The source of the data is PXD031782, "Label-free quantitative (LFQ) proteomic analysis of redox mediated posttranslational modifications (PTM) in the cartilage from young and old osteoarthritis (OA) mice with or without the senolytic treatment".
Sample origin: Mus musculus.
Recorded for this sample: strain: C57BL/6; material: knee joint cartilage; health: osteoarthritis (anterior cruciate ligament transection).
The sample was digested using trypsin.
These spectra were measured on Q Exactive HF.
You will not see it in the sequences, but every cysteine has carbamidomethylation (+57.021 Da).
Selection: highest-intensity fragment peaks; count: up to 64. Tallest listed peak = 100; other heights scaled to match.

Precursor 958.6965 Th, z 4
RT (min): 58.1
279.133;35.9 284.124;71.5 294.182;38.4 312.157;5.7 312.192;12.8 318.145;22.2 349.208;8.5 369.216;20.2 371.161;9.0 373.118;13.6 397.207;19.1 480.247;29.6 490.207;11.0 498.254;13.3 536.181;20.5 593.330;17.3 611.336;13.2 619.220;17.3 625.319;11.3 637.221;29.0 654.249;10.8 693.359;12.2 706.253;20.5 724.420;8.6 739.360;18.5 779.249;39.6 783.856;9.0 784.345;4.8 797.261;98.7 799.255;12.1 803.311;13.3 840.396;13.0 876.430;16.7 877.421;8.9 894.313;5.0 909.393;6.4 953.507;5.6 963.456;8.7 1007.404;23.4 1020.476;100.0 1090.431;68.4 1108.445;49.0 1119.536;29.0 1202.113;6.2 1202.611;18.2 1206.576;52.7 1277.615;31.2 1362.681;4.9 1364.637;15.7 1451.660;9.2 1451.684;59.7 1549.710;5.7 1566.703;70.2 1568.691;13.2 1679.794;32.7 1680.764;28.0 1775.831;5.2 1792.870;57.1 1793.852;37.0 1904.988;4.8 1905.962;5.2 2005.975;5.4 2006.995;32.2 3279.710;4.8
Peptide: CPDYTCPITFSSPADITILLDSSASVGSHNFETTK [very strong, 99%]
Modified residues: only the fixed ones | Molecular formula: C166H255N41O59S2 | Precursor mass error: -2.3 ppm | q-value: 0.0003 | Protein match: Collagen alpha-1(VI) chain (Col6a1, Q04857) | Protein positions: 812-846 | Organism: Mus musculus | Neutral mass: 3830.757 Da
Annotated peaks: 284.124 -> internal PAD | 294.182 -> internal PIT-H2O | 312.192 -> internal PIT | 349.208 -> y(3) | 373.118 -> b(3) | 397.207 -> internal PADI | 498.254 -> internal PADIT | 536.181 -> b(4) | 611.336 -> internal PADITI | 619.220 -> b(5)-H2O | 625.319 -> y(5) | 637.221 -> b(5) | 739.360 -> y(6) | 779.249 -> b(6)-H2O | 783.856 -> y(15)²⁺ | 797.261 -> b(6) | 840.396 -> y(16)²⁺ | 876.430 -> y(7) | 894.313 -> b(7) | 963.456 -> y(8) | 1007.404 -> b(8) | 1020.476 -> y(9) | 1090.431 -> b(9)-H2O | 1108.445 -> b(9) | 1119.536 -> y(10) | 1202.113 -> y(23)²⁺ | 1206.576 -> y(11) | 1277.615 -> y(12) | 1362.681 -> y(26)²⁺ | 1364.637 -> y(13) | 1451.684 -> y(14) | 1566.703 -> y(15) | 1679.794 -> y(16) | 1775.831 -> y(17)-NH3 | 1792.870 -> y(17) | 1905.962 -> y(18) | 2006.995 -> y(19)